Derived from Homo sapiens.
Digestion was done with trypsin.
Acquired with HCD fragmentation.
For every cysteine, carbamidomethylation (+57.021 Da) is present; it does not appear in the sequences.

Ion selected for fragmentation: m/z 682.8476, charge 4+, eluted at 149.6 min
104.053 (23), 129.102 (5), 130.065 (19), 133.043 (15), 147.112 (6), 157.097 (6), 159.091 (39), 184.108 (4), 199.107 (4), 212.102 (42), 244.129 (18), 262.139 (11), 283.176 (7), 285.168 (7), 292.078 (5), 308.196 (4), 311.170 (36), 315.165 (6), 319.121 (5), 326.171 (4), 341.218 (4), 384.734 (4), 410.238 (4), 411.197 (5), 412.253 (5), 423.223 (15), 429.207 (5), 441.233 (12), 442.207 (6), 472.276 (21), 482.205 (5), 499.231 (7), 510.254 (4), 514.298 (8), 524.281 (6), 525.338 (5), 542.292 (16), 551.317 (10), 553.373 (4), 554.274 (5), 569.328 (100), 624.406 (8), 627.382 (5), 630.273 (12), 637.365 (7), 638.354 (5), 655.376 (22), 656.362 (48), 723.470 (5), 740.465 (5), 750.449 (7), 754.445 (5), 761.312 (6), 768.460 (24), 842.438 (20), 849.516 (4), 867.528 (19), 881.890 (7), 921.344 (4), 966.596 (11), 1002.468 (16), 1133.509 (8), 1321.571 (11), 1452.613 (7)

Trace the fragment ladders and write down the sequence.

From precursor m/z 682.8476 and charge 4+, the neutral mass comes to 2727.361 Da.

y series from the C-terminal end, starting value H2O + H+ (19.018):
y1 147.112: +128.094 = K
y2 262.139: +115.027 = D
y4 472.276: +210.137 = possibly L/I + P
y5 569.328: +97.052 = P
y6 656.362: +87.034 = S
y7 842.438: +186.076 = W
y8 1002.468: +160.030 = C(+57.02)
y9 1133.509: +131.041 = M
y11 1321.571: +188.062 = possibly G + M, or S + T
y12 1452.613: +131.042 = M
Delta mass, final y ion to intact peptide (MH+): 1275.76 = unidentified residues

The b ladder begins at 1.007 (a proton) and is read from the N-terminus:
b ion 244.129: +243.122 = possibly D + K, or R + S
b ion 315.165: +71.036 = A
b ion 429.207: +114.042 = tentatively N, or G + G
b ion 542.292: +113.085 = L/I
b ion 655.376: +113.084 = L/I
b ion 768.460: +113.084 = L/I
b ion 867.528: +99.068 = V
b ion 966.596: +99.068 = V

b 966.596 plus y 1452.613 differs from the neutral mass plus two protons by 310.17 = unidentified residues

Sequence with mass gaps: [gap 243.122]A[gap 114.042]LLLVV[gap 310.17]M[gap 188.062]MCWSP[gap 210.137]DK. L stands for leucine or isoleucine, which have the same mass.

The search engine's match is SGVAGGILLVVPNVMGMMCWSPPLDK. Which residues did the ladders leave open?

243.122 Da is SGV, whose residues add up to 243.122.
114.042 Da is GG, whose residues add up to 114.043.
310.17 Da is PNV, whose residues add up to 310.164.
188.062 Da is GM, whose residues add up to 188.062.
210.137 Da is PL, whose residues add up to 210.137.
Whole peptide: calculated 2727.362 Da, measured 2727.361.

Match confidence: 0.99
Fragment matches: imm. M at 104.053, y1-H2O at 129.102, imm. C(cam) at 133.043, y1 at 147.112, int(GV) at 157.097, imm. W at 159.091, int(PN-CO) at 184.108, int(PN) at 212.102, b3 at 244.129, y2 at 262.139, y5^2 at 285.168, int(MC) at 292.078, int(PPL) at 308.196, int(VPN) at 311.170, b4 at 315.165, int(PLD) at 326.171, int(GGIL) at 341.218, int(VVPN) at 410.238, b6-H2O at 411.197, int(PPLD) at 423.223, b6 at 429.207, y4 at 472.276, int(PNVMG) at 499.231, a7 at 514.298, b7-H2O at 524.281, b7 at 542.292, y5-H2O at 551.317, y5 at 569.328, a8 at 627.382, int(PNVMGM) at 630.273, b8-H2O at 637.365, y6-H2O at 638.354, b8 at 655.376, y6 at 656.362, a9 at 740.465, b9-H2O at 750.449, b9 at 768.460, y7 at 842.438, b10-H2O at 849.516, b10 at 867.528, y15^2 at 881.890, b11 at 966.596, y8 at 1002.468, y9 at 1133.509, y11 at 1321.571, y12 at 1452.613